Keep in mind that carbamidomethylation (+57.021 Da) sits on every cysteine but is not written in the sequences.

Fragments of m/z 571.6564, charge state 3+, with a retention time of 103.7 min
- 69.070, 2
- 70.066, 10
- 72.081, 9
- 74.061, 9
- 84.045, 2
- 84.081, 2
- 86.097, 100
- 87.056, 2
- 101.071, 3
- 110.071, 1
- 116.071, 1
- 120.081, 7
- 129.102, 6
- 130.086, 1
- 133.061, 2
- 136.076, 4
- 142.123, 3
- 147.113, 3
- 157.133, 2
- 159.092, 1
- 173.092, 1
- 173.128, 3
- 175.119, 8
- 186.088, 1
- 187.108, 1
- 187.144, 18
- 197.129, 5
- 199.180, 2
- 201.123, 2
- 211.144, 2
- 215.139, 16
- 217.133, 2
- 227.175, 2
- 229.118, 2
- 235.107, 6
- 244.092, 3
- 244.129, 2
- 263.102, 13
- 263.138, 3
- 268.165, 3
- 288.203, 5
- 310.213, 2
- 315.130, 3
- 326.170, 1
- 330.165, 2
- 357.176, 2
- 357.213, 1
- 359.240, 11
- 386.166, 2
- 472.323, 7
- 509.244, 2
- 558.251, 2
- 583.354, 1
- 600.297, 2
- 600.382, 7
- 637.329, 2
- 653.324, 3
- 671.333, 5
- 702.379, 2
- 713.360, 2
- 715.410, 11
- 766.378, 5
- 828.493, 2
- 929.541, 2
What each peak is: 175.119 y1 +R, 288.203 y2 +L, 359.240 y3 +A, 472.323 y4 +L, 600.382 y5 +Q, 715.410 y6 +D, 828.493 y7 +L, 929.541 y8 +T, 215.139 b2 +IT, 357.213 b4 +AA, 600.297 b7 +GGE, 671.333 b8 +A, 583.354 y5-NH3, 197.129 b2-H2O, 268.165 b3-H2O, 653.324 b8-H2O, 187.144 a2, 173.092 int(TA), 186.088 int(AGG), 201.123 int(LD-CO), 229.118 int(LD), 244.092 int(DQ), 244.129 int(TAA), 315.130 int(AGGE), 330.165 int(TLD), 357.176 int(LDQ), 74.061 immonium T, 84.045 immonium E-H2O, 86.097 immonium L/I, 101.071 immonium Q
Suggested sequence: ITAAGGEALTLDQLALR (99%)
Elemental formula: C74H129N21O25 | Calculated monoisotopic mass: 1711.9468 Da | Share of listed intensity explained: 69% | Bonds covered: 12 of 16 | Source protein: Large subunit ribosomal protein L18-A (CNAG_01224, J9VT96) | Protein positions: 114-130 | Measured neutral mass: 1711.947 Da | Residues the ladder does not order: I1-T2, G5-E7

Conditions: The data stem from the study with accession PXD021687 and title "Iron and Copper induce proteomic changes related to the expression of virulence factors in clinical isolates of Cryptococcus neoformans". Material from Cryptococcus neoformans VNI was analysed. The sample: strain: clinical isolate 2807 (VNI); material: cytoplasmic protein extract of yeast cells; medium: minimal medium. The digestion used trypsin. Data were collected on Q Exactive HF.